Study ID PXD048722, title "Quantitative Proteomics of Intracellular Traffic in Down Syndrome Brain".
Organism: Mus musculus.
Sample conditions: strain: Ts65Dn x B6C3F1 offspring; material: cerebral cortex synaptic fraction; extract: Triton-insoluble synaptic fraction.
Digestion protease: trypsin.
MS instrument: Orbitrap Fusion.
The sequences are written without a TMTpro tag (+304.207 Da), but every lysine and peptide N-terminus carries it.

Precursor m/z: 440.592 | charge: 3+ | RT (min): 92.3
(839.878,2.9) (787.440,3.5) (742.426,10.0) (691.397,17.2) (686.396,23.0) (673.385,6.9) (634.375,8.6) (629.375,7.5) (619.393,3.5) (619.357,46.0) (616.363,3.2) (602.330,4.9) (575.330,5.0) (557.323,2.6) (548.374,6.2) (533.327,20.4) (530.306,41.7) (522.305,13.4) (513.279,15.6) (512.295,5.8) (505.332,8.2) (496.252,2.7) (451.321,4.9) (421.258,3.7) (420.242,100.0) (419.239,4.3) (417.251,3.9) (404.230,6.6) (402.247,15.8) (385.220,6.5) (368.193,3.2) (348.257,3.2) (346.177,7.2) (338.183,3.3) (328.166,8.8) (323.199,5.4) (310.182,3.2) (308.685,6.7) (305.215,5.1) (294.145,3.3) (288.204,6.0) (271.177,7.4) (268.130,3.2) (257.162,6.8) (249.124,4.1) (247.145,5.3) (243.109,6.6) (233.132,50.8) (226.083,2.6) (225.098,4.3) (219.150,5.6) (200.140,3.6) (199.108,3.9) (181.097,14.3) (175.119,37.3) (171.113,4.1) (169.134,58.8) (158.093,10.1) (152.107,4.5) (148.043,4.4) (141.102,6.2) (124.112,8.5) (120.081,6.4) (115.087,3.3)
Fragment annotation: 158.09: y1-NH3, 175.12: y1, 243.11: int(QN), 271.18: y2-NH3, 288.20: y2, 305.22: cleaved tag, 385.22: y3-NH3, 402.25: y3, 420.24: b1, 505.33: a2, 512.30: y4-H2O, 513.28: y4-NH3, 530.31: y4, 533.33: b2, 616.36: b3-H2O, 629.38: y5, 634.38: b3, 673.39: b4-H2O, 686.40: y6, 691.40: b4, 787.44: y7
Putative peptide: DLTGVQNLR (confident)
Cleavages seen: 8 of 8; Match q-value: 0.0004; From protein: Spectrin alpha chain, non-erythrocytic 1 (Sptan1, P16546); Residues: 1795-1803; Protein's organism: Mus musculus; Precursor neutral mass: 1318.754 Da; Order taken from the database: none